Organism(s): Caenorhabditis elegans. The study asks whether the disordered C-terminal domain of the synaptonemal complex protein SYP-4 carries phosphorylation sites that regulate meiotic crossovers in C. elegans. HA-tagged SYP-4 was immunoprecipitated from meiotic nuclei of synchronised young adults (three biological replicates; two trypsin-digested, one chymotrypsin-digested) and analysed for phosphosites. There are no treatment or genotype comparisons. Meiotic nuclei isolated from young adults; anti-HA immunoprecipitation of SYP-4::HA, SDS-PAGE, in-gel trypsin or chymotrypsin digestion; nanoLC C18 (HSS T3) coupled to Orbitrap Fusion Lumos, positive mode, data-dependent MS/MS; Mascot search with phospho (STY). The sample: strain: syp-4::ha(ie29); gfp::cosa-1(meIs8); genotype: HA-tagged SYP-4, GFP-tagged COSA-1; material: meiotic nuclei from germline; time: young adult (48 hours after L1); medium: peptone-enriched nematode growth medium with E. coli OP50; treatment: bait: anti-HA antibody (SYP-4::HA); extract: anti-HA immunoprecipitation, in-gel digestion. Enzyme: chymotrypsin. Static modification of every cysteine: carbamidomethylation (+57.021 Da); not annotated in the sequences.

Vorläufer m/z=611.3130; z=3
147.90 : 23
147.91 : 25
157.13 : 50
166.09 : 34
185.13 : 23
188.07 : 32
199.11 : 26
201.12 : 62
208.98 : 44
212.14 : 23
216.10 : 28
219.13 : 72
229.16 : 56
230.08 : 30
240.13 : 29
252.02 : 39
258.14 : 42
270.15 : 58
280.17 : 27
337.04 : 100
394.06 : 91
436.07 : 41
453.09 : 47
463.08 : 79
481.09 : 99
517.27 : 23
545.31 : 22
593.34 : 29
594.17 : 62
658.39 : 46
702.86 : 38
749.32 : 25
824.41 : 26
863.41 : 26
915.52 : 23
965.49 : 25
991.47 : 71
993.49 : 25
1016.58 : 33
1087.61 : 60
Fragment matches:
1087.61  y10
157.13  a2
658.39  y6
702.86  y13^2
1016.58  y9
824.41  y15^2
915.52  y8
185.13  b2
545.31  y5
Suggested sequence: ALNEDAMATEKLAEGIR
P(correct): 90%
Modified residues: none; Calculated mass: 1830.9146 Da; Error: +1.4 ppm; Explained intensity: 19%; Backbone bonds with an ion: 7 of 16; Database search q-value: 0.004; From protein: Transaldolase (tald-1, Q966C7); Protein's organism: Caenorhabditis elegans; Order not fixed by the main ion series: A1-L2, N3-E4, D5-M7, E10-K11, A13-R17